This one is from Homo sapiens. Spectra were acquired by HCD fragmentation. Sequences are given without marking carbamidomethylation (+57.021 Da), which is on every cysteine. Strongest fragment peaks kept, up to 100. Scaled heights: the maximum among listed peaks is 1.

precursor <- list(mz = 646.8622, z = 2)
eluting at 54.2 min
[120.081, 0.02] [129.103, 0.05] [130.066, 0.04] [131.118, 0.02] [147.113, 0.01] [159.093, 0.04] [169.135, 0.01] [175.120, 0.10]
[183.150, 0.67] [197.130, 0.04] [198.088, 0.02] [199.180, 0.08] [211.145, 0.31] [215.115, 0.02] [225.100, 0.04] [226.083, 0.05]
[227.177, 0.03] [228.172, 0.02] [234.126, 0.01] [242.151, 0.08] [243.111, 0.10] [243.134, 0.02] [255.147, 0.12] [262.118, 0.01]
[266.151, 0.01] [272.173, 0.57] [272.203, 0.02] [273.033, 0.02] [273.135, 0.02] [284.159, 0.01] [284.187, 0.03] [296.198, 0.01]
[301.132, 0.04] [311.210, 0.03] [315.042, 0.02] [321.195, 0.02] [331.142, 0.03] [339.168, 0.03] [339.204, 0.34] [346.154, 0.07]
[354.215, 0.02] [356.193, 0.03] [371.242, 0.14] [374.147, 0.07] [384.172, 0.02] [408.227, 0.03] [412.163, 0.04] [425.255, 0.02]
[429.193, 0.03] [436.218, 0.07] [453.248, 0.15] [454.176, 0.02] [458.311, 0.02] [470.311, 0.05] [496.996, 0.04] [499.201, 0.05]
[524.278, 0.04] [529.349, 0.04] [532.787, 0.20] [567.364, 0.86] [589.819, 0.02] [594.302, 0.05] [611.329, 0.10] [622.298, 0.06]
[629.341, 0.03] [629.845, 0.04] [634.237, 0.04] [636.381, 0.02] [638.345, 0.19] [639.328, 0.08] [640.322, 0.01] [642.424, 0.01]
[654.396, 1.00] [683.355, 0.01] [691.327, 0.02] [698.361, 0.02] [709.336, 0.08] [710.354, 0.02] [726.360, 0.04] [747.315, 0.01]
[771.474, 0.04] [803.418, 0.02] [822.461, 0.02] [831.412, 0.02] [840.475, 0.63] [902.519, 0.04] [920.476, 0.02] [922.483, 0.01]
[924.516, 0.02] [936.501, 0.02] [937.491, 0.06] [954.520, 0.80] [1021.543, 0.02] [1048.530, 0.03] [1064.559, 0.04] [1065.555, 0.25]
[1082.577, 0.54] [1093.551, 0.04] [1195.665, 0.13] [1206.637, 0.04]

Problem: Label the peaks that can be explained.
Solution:
y1 +R: 175.12
y2 +P: 272.17
y3 +V: 371.24
y4 +V: 470.31
y5 +P: 567.36
y5^2+: 284.19
y6 +S: 654.40
y7 +W: 840.48
y8 +N: 954.52
y9 +Q: 1082.58
y10 +L: 1195.67
b2 +PL: 211.15
b3 +Q: 339.20
b4 +N: 453.25
b5 +W: 639.33
b6 +S: 726.36
b8 +PV: 922.48
b9 +V: 1021.54
y2-NH3: 255.15
y3-NH3: 354.22
y6-H2O: 636.38
y7-H2O: 822.46
y8-H2O: 936.50
y8-NH3: 937.49
y9-H2O: 1064.56
y9-NH3: 1065.56
y9-H2O^2+: 532.79
y10-NH3^2+: 589.82
b3-H2O: 321.20
b4-NH3: 436.22
b5-NH3: 622.30
b6-NH3: 709.34
a2: 183.15
a3: 311.21
a4: 425.26
a5: 611.33
a6: 698.36
precursor-NH3^2+: 638.35
int. PV-CO: 169.14
int. PV: 197.13
int. QN-CO: 215.12
int. LQ: 242.15
int. QN: 243.11
int. SPV-H2O: 266.15
int. NW-CO: 273.14
int. SPV: 284.16
int. PVV: 296.20
int. NW: 301.13
int. LQN: 356.19
int. QNW: 429.19
imm W: 159.09

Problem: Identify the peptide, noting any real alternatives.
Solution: PLQNWSPVVPR - 0.99